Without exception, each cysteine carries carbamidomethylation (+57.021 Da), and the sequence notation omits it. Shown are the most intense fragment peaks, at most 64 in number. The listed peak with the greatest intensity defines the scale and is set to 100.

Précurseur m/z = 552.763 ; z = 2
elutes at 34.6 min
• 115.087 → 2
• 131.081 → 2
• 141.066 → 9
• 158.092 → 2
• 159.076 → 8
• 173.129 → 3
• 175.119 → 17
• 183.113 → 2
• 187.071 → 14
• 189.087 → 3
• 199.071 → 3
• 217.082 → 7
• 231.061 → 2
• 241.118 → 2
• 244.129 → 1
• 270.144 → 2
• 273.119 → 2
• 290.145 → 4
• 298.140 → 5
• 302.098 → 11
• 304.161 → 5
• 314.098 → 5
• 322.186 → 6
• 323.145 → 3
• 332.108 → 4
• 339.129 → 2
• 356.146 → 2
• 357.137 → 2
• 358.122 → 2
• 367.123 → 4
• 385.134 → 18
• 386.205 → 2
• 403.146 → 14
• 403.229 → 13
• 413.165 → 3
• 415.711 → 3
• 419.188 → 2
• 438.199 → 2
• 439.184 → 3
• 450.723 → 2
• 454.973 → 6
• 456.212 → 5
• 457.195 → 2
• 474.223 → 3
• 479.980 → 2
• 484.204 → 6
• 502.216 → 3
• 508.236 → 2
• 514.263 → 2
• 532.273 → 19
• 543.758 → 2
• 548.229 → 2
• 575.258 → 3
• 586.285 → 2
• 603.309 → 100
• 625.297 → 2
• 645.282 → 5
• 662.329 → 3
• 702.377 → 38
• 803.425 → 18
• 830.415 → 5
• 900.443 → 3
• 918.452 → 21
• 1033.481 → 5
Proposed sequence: ADDTVAELDR [99%]
Modifications: none | Calculated monoisotopic mass: 1103.5095 Da | Matched intensity: 78% | Bonds covered: 9 of 9 | Organism: Homo sapiens | Measured neutral mass: 1103.511 Da | Order not shown by the fragments: none
Fragment annotation: y1 (175.119), y2 (290.145), y3 (403.229), y4 (532.273), y5 (603.309), y6 (702.377), y7 (803.425), y8 (918.452), y9 (1033.481), b2 (187.071), b3 (302.098), b4 (403.146), b5 (502.216), y1-NH3 (158.092), y2-NH3 (273.119), y3-NH3 (386.205), y4-H2O (514.263), y5-NH3 (586.285), y8-H2O (900.443), y8-H2O(2+) (450.723), y9-H2O(2+) (508.236), b4-H2O (385.134), b5-H2O (484.204), a2 (159.076), a5 (474.223), prec-H2O(2+) (543.758), DT-CO internal (189.087), DT-H2O internal (199.071), DT internal (217.082), DD internal (231.061), DDT-H2O internal (314.098), DDT internal (332.108)

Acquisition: Species: Homo sapiens. The fragmentation method was HCD.